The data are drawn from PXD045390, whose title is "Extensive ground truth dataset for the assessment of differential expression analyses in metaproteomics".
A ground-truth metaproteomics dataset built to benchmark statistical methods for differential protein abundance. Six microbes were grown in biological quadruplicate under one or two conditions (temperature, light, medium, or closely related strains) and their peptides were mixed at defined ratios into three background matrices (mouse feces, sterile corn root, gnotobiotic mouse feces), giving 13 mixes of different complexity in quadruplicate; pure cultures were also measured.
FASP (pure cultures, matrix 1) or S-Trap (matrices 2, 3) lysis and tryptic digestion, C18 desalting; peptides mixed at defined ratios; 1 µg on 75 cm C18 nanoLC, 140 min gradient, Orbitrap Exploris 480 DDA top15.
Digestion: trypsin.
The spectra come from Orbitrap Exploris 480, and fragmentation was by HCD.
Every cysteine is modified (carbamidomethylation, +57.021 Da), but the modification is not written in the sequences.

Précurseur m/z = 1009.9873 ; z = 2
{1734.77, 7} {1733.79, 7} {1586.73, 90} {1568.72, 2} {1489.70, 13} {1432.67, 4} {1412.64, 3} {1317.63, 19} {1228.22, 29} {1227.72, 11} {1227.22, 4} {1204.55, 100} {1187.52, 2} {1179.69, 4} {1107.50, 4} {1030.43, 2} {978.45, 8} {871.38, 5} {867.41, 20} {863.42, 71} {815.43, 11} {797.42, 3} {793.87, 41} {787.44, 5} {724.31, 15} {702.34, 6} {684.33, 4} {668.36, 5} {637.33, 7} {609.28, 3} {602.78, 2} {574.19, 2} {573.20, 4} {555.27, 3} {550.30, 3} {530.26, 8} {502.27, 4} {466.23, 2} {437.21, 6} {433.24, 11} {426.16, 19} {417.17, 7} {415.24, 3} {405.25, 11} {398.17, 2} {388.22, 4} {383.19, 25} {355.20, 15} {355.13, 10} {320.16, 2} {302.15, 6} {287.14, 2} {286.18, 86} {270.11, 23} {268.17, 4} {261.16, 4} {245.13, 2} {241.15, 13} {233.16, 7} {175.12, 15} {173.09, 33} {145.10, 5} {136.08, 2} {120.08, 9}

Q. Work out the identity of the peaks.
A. 120.08 is immonium F | 145.10 is a2 | 173.09 is b2 | 175.12 is y1 | 233.16 is int IF-CO | 245.13 is int FP | 261.16 is int IF | 268.17 is b3-H2O | 270.11 is int PGD | 286.18 is b3 | 302.15 is int FPG | 383.19 is int PGDL | 405.25 is a4 | 415.24 is b4-H2O | 417.17 is int FPGD | 433.24 is b4 | 437.21 is y3 | 550.30 is y4 | 602.78 is y10²⁺ | 609.28 is int PGDLPE | 637.33 is y5 | 684.33 is b7-H2O | 702.34 is b7 | 787.44 is a8 | 793.87 is y14²⁺ | 797.42 is b8-H2O | 815.43 is b8 | 863.42 is y7 | 867.41 is y15²⁺ | 978.45 is y8 | 1107.50 is y9 | 1187.52 is y10-NH3 | 1204.55 is y10 | 1317.63 is y11 | 1432.67 is y12 | 1568.72 is y14-H2O | 1586.73 is y14 | 1733.79 is y15

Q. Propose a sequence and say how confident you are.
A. TAIFPGDLPEDPESLFDR - confident

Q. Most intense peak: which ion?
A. m/z 1204.55 corresponds to y10, i.e. the last 10 residues (PEDPESLFDR), charge 1+.